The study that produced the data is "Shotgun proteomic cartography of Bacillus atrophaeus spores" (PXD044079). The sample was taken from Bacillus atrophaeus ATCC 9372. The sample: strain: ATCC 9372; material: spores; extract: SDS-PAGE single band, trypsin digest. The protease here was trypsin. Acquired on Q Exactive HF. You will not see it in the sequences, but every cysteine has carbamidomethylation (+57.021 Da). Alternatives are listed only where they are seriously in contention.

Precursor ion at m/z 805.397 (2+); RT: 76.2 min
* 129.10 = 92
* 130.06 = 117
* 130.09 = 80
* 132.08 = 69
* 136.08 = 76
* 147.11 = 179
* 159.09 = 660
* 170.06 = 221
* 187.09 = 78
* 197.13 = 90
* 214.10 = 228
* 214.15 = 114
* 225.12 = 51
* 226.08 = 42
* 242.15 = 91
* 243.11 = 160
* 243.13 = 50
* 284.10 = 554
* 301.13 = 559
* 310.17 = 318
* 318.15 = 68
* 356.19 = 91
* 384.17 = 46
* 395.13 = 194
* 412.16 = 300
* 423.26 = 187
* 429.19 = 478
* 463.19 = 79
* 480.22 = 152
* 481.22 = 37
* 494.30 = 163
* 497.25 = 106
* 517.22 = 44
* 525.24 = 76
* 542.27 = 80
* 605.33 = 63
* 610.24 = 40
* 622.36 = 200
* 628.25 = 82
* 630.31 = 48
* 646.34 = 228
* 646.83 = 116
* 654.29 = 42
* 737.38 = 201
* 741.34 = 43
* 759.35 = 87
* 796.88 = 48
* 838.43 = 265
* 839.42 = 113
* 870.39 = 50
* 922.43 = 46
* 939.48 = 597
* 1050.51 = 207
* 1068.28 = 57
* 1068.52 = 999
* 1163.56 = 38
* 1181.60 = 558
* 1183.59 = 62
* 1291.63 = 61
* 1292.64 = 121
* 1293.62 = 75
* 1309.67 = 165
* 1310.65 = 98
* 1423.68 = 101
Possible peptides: {"WNQIETTDQALYK": 0.99}
Formula: C72H108N18O24
Intensity explained: 74%
Cleavages seen: 11 of 12
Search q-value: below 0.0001
Protein match: Aconitate hydratase (BATR1942_07030, A0ABM5LX00)
Location: 635-647
Taxon: Bacillus atrophaeus
Residues whose order the peaks leave open: W1-N2
Peaks accounted for: 129.10 y(1)-H2O, 130.09 y(1)-NH3, 136.08 imm. Y, 147.11 y(1), 159.09 imm. W, 214.15 int QI-CO, 225.12 int IE-H2O, 242.15 int QI, 243.11 int NQ, 243.13 int IE, 284.10 b(2)-NH3, 301.13 b(2), 310.17 y(2), 356.19 int NQI, 412.16 b(3)-NH3, 423.26 y(3), 429.19 b(3), 494.30 y(4), 525.24 b(4)-NH3, 542.27 b(4), 605.33 y(5)-NH3, 622.36 y(5), 646.83 y(11)-NH3++, 654.29 b(5)-NH3, 737.38 y(6), 796.88 p-NH3++, 838.43 y(7), 939.48 y(8), 1050.51 y(9)-H2O, 1068.52 y(9), 1181.60 y(10), 1292.64 y(11)-NH3, 1309.67 y(11)